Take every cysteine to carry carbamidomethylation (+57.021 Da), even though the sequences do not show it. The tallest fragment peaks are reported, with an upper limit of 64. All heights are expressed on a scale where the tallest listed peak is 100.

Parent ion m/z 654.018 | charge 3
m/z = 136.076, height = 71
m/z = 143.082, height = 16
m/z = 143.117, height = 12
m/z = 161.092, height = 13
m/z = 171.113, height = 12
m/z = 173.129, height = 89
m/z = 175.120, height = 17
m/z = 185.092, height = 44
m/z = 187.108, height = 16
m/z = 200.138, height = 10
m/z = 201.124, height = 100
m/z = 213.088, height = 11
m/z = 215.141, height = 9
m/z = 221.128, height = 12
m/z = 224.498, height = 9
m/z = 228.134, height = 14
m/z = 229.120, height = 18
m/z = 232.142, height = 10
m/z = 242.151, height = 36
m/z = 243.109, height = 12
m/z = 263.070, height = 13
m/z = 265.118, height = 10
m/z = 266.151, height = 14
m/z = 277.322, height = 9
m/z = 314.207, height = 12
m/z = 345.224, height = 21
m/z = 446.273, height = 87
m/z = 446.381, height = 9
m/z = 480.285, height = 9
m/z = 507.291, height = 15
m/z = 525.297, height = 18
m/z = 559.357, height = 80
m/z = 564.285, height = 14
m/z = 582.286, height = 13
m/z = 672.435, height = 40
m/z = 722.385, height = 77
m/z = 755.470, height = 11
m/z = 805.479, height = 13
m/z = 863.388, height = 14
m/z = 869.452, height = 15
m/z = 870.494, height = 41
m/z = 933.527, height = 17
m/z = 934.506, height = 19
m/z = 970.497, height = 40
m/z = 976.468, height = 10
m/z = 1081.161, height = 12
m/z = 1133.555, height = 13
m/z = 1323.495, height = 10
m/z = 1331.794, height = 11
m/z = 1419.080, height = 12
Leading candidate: TVLQPDSTALDM[Oxidation]LLTLGR
Posterior probability: 99%
PTMs: oxidation on M12; Chemical formula: C84H146N22O29S; Calculated monoisotopic mass: 1959.0347 Da; Order not shown by the fragments: T1-V2, Q4-L10, D11-M12
Explained peaks: 201.12 b2+ | 173.13 a2+ | 446.27 y4+ | 559.36 y5+ | 672.44 y6+ | 345.22 y3+ | 934.51 y8+ | 175.12 y1+ | 314.21 b3+ | 232.14 y2+

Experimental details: Species: Sordaria macrospora. Recorded for this sample: genotype: wild type; medium: SWG medium. The protease used was trypsin. The mass spectrometer used was Q Exactive HF, with HCD as the fragmentation method.